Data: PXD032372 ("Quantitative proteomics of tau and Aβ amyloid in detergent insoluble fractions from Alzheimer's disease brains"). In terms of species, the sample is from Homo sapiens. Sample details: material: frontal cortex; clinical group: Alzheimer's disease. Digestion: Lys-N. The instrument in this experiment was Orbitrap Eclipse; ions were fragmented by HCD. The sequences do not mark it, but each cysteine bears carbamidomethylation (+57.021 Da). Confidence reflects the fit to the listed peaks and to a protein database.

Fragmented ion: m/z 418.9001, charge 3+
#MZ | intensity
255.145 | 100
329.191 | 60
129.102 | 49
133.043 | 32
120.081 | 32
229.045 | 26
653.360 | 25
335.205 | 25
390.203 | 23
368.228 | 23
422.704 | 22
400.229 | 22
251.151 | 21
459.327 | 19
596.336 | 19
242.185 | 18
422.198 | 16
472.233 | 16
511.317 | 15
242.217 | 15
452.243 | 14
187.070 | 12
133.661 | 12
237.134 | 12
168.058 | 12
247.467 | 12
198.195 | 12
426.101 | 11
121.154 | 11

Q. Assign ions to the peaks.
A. 255.145 y2 +HV, 368.228 y3 +I, 596.336 y5 +EV, 653.360 y6 +G, 242.185 b2 +KI, 237.134 y2-H2O, 133.043 imm. C(cam)

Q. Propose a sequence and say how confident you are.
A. KILSCGEVIHV [99%]

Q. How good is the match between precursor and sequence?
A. Theory gives m/z 418.9007; the error is then -1.4 ppm.

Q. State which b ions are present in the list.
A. b2.

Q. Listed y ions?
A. y2, y3, y5 and y6.